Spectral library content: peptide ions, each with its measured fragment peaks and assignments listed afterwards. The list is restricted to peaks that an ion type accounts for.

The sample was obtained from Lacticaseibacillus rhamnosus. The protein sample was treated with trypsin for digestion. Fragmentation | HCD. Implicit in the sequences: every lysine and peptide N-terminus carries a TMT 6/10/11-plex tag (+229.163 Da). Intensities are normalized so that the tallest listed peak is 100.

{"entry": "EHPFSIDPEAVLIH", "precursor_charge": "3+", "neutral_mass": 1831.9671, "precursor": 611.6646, "ms2": {"110.071": [19, "H immonium"], "120.081": [3, "F immonium"], "156.077": [79, "y1"], "199.108": [4, "PE-CO internal"], "213.087": [3, "DP internal"], "217.134": [21, "PF-CO internal"], "227.103": [14, "PE internal"], "230.170": [5, "tag ion"], "245.129": [8, "PF internal"], "248.640": [4, "b2²⁺"], "251.150": [5, "y2-H2O"], "269.161": [18, "y2"], "284.197": [4, "AVL internal"], "297.167": [10, "b3²⁺"], "298.140": [20, "PEA internal"], "314.150": [9, "PFS-H2O internal"], "332.161": [7, "PFS internal"], "342.130": [5, "DPE internal"], "359.213": [24, "b1"], "370.700": [15, "b4²⁺"], "382.244": [10, "y3"], "389.727": [9, "y7²⁺"], "397.208": [13, "PEAV internal"], "405.211": [31, "b5-H2O²⁺"], "413.167": [6, "DPEA internal"], "414.217": [20, "b5²⁺"], "468.277": [19, "a2"], "481.313": [4, "y4"], "496.272": [100, "b2"], "510.293": [14, "PEAVL internal"], "528.272": [26, "b7²⁺"], "552.351": [5, "y5"], "560.272": [6, "PFSID internal"], "623.377": [6, "PEAVLI internal"], "641.320": [19, "b9²⁺"], "676.838": [17, "b10²⁺"], "681.393": [5, "y6"], "740.394": [7, "b4"], "778.446": [13, "y7"], "809.415": [4, "b5-H2O"], "827.426": [7, "b5"], "1055.536": [21, "b7"]}}
Posterior probability: 99%

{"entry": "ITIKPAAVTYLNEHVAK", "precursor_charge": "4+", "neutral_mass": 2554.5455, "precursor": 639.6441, "ms2": {"110.071": [61, "H immonium"], "136.076": [19, "Y immonium"], "209.139": [7, "HV-CO internal"], "230.170": [22, "tag ion"], "237.134": [4, "HV internal"], "342.224": [25, "y4²⁺"], "343.255": [6, "b1"], "376.276": [20, "y1"], "447.313": [100, "y2"], "457.826": [16, "b4²⁺"], "520.310": [4, "y7²⁺"], "541.871": [9, "b6²⁺"], "546.382": [69, "y3"], "557.384": [4, "b3"], "577.389": [21, "b7²⁺"], "626.924": [27, "b8²⁺"], "635.142": [5, "prec-H2O⁴⁺"], "635.390": [11, "prec-NH3⁴⁺"], "635.639": [15, "prec-NH3⁴⁺+i"], "668.443": [14, "b9-H2O²⁺"], "670.729": [13, "b14³⁺"], "677.448": [38, "b9²⁺"], "683.440": [18, "y4"], "703.751": [4, "b15³⁺"], "704.089": [6, "b15³⁺+i"], "749.978": [11, "b10-H2O²⁺"], "758.979": [35, "b10²⁺"], "794.472": [8, "y5-H2O"], "812.480": [5, "y5"], "815.522": [20, "b11²⁺"], "816.024": [24, "b11²⁺+i"], "872.544": [26, "b12²⁺"], "914.651": [4, "b4"], "926.526": [10, "y6"], "937.065": [33, "b13²⁺"]}}
Posterior probability: 99%

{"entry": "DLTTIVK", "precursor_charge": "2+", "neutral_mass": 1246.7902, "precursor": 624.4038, "ms2": {"230.170": [100, "tag ion"], "345.197": [89, "b1"], "376.275": [83, "y1"], "430.287": [13, "a2"], "458.282": [43, "b2"], "475.345": [55, "y2"], "559.328": [39, "b3"], "588.429": [22, "y3"], "615.396": [27, "prec-H2O²⁺"], "660.377": [41, "b4"], "689.476": [36, "y4"], "755.447": [10, "b5-H2O"], "773.460": [65, "b5"], "790.525": [36, "y5"], "872.529": [45, "b6"], "903.607": [39, "y6"]}}
Posterior probability: 99%

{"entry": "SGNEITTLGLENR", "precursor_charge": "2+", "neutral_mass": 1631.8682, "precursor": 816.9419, "ms2": {"175.119": [41, "y1"], "230.170": [72, "tag ion"], "272.135": [14, "y2-NH3"], "289.162": [55, "y2"], "289.207": [10, "a1"], "317.203": [13, "b1"], "374.222": [13, "b2"], "488.266": [11, "b3"], "588.309": [23, "y5"], "617.310": [55, "b4"], "702.398": [10, "a5"], "730.396": [36, "b5"], "802.442": [10, "y7"], "807.939": [41, "prec-H2O²⁺"], "808.431": [100, "prec-NH3²⁺"], "831.443": [22, "b6"], "903.488": [29, "y8"], "914.478": [9, "b7-H2O"], "932.485": [24, "b7"], "1016.573": [23, "y9"], "1028.551": [9, "b8-NH3"], "1045.571": [24, "b8"], "1102.598": [32, "b9"], "1145.615": [13, "y10"], "1215.670": [10, "b10"], "1316.680": [20, "y12"], "1344.719": [23, "b11"]}}
Posterior probability: 99%